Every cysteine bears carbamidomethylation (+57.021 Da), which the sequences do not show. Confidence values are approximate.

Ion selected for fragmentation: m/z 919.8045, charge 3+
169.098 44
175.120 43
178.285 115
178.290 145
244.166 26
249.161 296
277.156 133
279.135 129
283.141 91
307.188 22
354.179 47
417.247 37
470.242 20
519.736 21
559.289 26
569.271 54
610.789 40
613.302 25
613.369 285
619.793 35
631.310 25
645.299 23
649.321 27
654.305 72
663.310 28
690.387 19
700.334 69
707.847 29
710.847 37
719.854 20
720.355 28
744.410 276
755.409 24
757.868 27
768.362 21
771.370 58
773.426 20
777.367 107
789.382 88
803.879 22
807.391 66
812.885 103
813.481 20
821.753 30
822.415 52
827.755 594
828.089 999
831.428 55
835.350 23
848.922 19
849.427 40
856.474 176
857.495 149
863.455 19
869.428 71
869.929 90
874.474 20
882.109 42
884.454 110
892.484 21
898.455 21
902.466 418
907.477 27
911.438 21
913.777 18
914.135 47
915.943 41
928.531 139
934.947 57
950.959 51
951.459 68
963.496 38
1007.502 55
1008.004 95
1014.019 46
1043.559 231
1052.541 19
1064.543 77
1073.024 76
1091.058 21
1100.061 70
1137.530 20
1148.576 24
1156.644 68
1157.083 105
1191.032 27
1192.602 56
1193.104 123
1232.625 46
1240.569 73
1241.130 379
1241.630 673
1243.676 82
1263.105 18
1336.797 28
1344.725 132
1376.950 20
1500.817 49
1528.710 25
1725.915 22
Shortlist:
1. LYPANATTNSSHGVTSIDAIMPVLER	0.99
Error: +4.1 ppm; Intensity explained: 66%; Protein's organism: Escherichia coli; Measured neutral mass: 2756.392 Da; Stretches of unproven order: N9-H12, G13-V14, P22-V23, L24-E25
Peak annotations:
  175.12 y1
  249.16 a2
  277.16 b2
  283.14 internal PAN
  307.19 y5^2
  354.18 internal PANA
  417.25 y3
  559.29 b5
  613.30 b6-NH3
  613.37 y5
  744.41 y6
  757.87 b15^2
  827.76 y24^3
  828.09 y24^3 iso1
  848.92 b17-H2O^2
  857.50 y7
  882.11 y25^3
  914.14 p-NH3^3
  928.53 y8
  950.96 b19^2
  951.46 b19^2 iso1
  963.50 y18^2
  1007.50 b20^2
  1008.00 b20^2 iso1
  1014.02 y19^2
  1043.56 y9
  1064.54 y20^2
  1073.02 b21^2
  1091.06 y21-H2O^2
  1100.06 y21^2
  1148.58 y22-NH3^2
  1156.64 y10
  1157.08 y22^2
  1192.60 y23^2
  1193.10 y23^2 iso1
  1232.63 y24-NH3^2
  1240.57 b12-NH3
  1241.13 y24^2
  1241.63 y24^2 iso1
  1243.68 y11
  1344.73 y12
  1500.82 y14

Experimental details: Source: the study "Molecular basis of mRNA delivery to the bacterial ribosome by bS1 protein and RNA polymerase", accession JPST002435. organism=Escherichia coli. Recorded for this sample: fraction: peptide SEC fraction 8. Protease: trypsin. Setup: Orbitrap Fusion Lumos, HCD.